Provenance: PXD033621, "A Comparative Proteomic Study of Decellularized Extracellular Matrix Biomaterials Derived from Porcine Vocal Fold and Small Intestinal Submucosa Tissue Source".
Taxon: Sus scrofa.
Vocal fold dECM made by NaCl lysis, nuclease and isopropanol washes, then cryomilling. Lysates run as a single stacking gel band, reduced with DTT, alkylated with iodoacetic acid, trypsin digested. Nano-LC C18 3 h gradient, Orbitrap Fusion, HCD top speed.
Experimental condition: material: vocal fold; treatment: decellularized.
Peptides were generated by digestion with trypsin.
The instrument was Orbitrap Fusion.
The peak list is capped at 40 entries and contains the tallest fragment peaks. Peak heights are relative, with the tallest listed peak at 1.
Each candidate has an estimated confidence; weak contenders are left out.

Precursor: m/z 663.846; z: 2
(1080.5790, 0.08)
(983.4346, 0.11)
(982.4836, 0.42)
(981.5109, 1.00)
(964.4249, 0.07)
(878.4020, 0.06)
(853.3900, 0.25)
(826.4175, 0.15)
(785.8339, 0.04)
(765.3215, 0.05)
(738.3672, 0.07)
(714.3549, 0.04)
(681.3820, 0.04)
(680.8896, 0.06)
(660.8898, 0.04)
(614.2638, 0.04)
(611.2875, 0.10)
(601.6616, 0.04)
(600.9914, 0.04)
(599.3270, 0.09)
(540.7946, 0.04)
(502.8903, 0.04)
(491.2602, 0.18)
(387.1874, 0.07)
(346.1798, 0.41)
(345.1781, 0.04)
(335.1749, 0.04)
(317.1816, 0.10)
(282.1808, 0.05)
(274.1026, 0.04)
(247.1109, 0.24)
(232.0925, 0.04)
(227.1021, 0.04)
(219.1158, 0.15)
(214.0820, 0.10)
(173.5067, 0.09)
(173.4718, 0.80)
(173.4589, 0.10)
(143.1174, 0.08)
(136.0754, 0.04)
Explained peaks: 599.3270 is y6, 714.3549 is y7 +D, 981.5109 is y10 +PGL, 491.2602 is y10(2+), 1080.5790 is y11 +V, 540.7946 is y11(2+), 247.1109 is b2 +M[+15.9949]V, 346.1798 is b3 +V, 282.1808 is b3-CH4SO, 219.1158 is a2
Call: M[+15.9949]VVPGLDGAQAPR
Certainty: high
Calculated monoisotopic mass: 1325.6762 Da
Matched intensity: 42%
Cleavages seen: 4 of 12
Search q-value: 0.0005
Order not shown by the fragments: M1-V2, P4-L6, G8-R13